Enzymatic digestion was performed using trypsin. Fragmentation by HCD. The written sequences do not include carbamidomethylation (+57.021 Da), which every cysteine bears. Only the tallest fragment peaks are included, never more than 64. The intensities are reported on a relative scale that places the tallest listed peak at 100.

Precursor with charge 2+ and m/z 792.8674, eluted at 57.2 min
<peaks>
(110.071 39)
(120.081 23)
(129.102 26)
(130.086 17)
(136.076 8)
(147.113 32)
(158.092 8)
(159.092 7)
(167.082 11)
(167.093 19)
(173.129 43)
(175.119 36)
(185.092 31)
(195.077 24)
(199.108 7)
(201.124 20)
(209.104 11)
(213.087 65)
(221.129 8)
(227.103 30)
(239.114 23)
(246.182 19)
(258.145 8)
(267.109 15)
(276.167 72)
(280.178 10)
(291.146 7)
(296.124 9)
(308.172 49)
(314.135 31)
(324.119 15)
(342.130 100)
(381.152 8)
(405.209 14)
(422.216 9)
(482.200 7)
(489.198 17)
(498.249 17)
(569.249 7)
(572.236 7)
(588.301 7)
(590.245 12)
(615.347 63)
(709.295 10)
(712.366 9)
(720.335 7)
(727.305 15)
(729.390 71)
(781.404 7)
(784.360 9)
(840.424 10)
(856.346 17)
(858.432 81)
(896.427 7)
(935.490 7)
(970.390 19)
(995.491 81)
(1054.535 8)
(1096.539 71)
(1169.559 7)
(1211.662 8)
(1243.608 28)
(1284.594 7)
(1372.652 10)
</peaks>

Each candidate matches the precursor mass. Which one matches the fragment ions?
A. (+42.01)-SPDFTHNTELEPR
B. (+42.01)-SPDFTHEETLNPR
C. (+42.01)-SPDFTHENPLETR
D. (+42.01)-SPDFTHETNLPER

Choice C ((+42.01)-SPDFTHENPLETR). Matching b and y ions: 11 for A, 13 for B, 17 for C and 13 for D.

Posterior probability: 0.99
Fragment annotation: imm H at 110.071, imm F at 120.081, y1-NH3 at 158.092, y1 at 175.119, int(PD-CO) at 185.092, a2 at 199.108, int(PD) at 213.087, b2 at 227.103, int(TH) at 239.114, int(HE) at 267.109, y2 at 276.167, a3 at 314.135, b3-H2O at 324.119, b3 at 342.130, int(HEN) at 381.152, y3 at 405.209, int(THEN) at 482.200, b4 at 489.198, y8²⁺ at 498.249, b5-H2O at 572.236, b5 at 590.245, y5 at 615.347, b6-H2O at 709.295, y6-NH3 at 712.366, b6 at 727.305, y6 at 729.390, precursor-NH3²⁺ at 784.360, y7-H2O at 840.424, b7 at 856.346, y7 at 858.432, b8 at 970.390, y8 at 995.491, y9 at 1096.539, y10 at 1243.608